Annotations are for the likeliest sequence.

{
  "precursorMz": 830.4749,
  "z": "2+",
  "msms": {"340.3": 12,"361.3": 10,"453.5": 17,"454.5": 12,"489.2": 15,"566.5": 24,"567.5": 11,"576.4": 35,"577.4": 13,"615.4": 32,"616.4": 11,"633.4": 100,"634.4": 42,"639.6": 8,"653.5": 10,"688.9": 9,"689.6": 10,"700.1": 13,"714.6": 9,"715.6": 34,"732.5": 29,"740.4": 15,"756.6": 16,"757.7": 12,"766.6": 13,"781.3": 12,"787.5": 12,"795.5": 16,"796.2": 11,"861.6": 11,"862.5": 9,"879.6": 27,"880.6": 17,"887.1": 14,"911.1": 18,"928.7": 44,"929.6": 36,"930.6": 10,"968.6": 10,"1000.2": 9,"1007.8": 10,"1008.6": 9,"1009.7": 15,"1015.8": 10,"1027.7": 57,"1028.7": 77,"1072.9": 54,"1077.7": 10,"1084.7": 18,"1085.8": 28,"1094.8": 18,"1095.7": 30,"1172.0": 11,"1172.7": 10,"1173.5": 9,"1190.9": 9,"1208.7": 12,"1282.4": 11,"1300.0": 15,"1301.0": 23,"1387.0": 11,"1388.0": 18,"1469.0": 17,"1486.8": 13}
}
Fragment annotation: y6 633.4, b9 1027.7, b8 928.7, y6 isotope 634.4, y5 576.4, y6-H2O 615.4, y7 732.5, y8 879.6, b5 566.5, y10 1094.8, b10 1084.7, b4 453.5, b14-NH3 1469.0, y8 isotope 880.6, b9-H2O 1009.7, y5 isotope 577.4, b3 340.3, y8-H2O 861.6, b13 1387.0, b5 isotope 567.5, y9 1007.8, y3 361.3, y10-NH3 1077.7, b6 653.5
Match: [Acetyl]-LALLLSQFVGSQSVR (90%)
Modifications: acetylation on the N-terminus | Calculated mass: 1658.9356 Da | Precursor mass error: -0.2 ppm | Share of listed intensity explained: 47% | Bond coverage: 10 of 14 | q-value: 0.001 | Source protein: Nuclear pore complex protein Nup98-Nup96 (NUP98, P52948) | Neutral mass: 1658.935 Da | Residues the ladder does not order: L1-L3, S11-Q12, V14-R15

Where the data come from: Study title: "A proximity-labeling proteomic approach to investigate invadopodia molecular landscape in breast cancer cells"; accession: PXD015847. The sample is from Homo sapiens. Conditions of this sample: strain: MDA-MB-231; material: cells; extract: avidin pulldown of biotinylated proteins. The proteins underwent trypsin digestion. The instrument in this experiment was LTQ Orbitrap Velos. Fragment tolerance: 0.5 m/z.